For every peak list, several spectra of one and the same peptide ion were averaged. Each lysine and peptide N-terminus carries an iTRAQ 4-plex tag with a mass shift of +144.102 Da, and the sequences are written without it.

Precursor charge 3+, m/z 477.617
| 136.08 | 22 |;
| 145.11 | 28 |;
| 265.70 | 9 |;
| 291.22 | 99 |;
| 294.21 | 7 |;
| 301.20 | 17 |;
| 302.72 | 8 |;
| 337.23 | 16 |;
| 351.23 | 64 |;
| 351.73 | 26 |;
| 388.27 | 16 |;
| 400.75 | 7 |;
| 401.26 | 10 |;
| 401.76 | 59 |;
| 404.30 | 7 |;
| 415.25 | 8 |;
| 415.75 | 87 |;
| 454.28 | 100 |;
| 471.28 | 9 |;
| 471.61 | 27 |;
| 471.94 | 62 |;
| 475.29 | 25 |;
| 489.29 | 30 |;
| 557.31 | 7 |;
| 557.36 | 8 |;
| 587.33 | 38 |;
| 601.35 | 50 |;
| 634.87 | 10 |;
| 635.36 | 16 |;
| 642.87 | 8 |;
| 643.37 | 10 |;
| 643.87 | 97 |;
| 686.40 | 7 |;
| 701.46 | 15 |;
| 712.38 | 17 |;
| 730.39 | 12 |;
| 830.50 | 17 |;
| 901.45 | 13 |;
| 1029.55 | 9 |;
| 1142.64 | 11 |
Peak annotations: y1 at 291.22, y2 at 454.28, y3 at 601.35, y4 at 730.39, y6 at 901.45, y7++ at 587.33, b2++ at 265.70, b3++ at 294.21, b4 at 701.46, b4++ at 351.23, b5 at 830.50, b5++ at 415.75, b6++ at 489.29, y4-H2O at 712.38, precursor-H2O+++ at 471.61, precursor-NH3+++ at 471.94, imm Y at 136.08, cleaved tag at 145.11
Proposed sequence: LKGNEFYK 0.99
Molecular formula: C59[13C]9H107N14[15N]3O16 | Monoisotopic mass: 1429.8295 Da | Matched intensity: 64% | Bond coverage: 7 of 7 | Residues the ladder does not order: none

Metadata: The material is from Plasmodium falciparum. Method used for fragmentation: HCD.